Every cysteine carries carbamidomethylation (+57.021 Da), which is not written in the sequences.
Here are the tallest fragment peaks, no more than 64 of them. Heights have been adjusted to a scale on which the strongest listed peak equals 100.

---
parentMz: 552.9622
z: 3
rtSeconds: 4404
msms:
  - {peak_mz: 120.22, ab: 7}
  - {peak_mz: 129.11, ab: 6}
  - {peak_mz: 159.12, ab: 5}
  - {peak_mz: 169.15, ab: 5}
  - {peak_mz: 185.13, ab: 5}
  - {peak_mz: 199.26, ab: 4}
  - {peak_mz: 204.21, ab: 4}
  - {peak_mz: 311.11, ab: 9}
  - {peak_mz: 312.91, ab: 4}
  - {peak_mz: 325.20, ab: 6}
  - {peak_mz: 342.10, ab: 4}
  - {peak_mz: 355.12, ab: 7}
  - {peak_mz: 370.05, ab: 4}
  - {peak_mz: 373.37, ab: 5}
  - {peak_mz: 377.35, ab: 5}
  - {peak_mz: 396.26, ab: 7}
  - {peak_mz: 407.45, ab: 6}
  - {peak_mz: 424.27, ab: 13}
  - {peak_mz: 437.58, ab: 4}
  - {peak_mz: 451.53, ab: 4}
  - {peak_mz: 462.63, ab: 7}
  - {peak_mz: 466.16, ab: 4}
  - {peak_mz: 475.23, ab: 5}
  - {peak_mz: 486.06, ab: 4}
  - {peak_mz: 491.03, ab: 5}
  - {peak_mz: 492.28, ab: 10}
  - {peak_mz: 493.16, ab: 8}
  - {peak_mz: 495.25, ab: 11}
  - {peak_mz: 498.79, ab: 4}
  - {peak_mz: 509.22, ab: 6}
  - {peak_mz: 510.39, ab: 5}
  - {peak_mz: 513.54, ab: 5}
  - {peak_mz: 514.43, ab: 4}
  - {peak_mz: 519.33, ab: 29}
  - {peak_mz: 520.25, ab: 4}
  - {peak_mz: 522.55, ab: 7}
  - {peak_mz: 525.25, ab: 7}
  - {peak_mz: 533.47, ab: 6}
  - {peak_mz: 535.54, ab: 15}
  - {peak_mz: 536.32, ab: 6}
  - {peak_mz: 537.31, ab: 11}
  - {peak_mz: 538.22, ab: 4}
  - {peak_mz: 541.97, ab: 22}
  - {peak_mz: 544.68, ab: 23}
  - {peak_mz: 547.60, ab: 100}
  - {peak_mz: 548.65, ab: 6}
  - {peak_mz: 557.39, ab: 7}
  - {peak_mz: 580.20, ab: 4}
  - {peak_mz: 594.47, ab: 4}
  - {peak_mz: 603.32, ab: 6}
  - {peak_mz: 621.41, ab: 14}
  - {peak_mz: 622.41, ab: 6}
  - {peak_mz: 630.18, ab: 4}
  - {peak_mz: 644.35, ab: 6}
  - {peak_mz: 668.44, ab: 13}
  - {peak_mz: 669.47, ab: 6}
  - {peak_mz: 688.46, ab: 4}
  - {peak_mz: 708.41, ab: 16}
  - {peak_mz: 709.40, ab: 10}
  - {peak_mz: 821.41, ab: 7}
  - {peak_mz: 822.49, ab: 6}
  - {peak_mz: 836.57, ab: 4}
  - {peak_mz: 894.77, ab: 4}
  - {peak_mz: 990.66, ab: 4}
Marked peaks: y5 621.41, y5++ 311.11, y6 708.41, y7 821.41, y9++ 495.25, b3 325.20, b4 424.27, b5 537.31, b6 668.44, b8 836.57, y1-H2O 129.11, y5-H2O 603.32, b5 13C 538.22, y5 13C 622.41, b6 13C 669.47
Interpretation: PINVLMPALSPTM[Oxidation]EK (confidence 99%)
Calculated monoisotopic mass: 1655.8627 Da | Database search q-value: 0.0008 | Observed mass: 1655.865 Da

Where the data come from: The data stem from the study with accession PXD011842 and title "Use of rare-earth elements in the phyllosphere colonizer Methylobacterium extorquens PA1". The biological source of the sample is Methylorubrum extorquens PA1. The sample: strain: PA1; material: bacterial cells; setting: in planta (Arabidopsis thaliana phyllosphere). Proteolysis was carried out with trypsin. Instrument and fragmentation method: Orbitrap Fusion, HCD. Fragment tolerance: 0.5 m/z.